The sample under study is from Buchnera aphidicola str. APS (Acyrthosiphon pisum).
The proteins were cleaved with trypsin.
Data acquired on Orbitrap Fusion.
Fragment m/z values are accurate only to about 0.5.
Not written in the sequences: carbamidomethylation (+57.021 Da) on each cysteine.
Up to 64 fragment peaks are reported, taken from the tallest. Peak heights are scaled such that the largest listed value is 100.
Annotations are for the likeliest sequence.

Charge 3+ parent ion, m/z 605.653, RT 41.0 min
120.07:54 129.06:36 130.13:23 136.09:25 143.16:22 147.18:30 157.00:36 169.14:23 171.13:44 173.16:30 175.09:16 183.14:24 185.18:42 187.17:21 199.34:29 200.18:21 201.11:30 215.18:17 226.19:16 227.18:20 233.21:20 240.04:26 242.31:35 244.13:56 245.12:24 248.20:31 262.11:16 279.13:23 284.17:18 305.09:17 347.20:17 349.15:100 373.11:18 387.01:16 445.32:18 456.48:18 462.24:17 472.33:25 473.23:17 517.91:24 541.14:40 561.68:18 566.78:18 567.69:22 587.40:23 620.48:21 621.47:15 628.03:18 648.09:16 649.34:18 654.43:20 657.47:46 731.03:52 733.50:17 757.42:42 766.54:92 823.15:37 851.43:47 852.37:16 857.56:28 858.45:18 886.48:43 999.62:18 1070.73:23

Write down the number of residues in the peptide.
Residues: 16.

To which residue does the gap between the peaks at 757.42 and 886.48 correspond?
The difference is 129.06, which corresponds to glutamate (E), residue mass 129.04.

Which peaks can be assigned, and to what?
147.18 y(1), 248.20 y(2), 347.20 y(3), 620.48 y(5), 757.42 y(6), 886.48 y(7), 999.62 y(8), 1070.73 y(9), 657.47 y(11)++, 731.03 y(12)++, 766.54 y(13)++, 823.15 y(14)++, 851.43 y(15)++, 171.13 b(2), 284.17 b(3), 129.06 y(1)-H2O, 456.48 b(9)-H2O++, 143.16 a(2), 120.07 imm F

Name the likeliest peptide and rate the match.
LGLAFNEAIEHSWVTK [confident, 99%]

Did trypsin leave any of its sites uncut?
No site was missed.

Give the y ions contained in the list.
y1, y2, y3, y5, y6, y7, y8, y9, y11, y12, y13, y14 and y15.

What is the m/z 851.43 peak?
That's y(15)++ at m/z 851.43, in other words the last 15 residues (GLAFNEAIEHSWVTK), charge 2+.

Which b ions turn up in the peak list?
b2 and b3.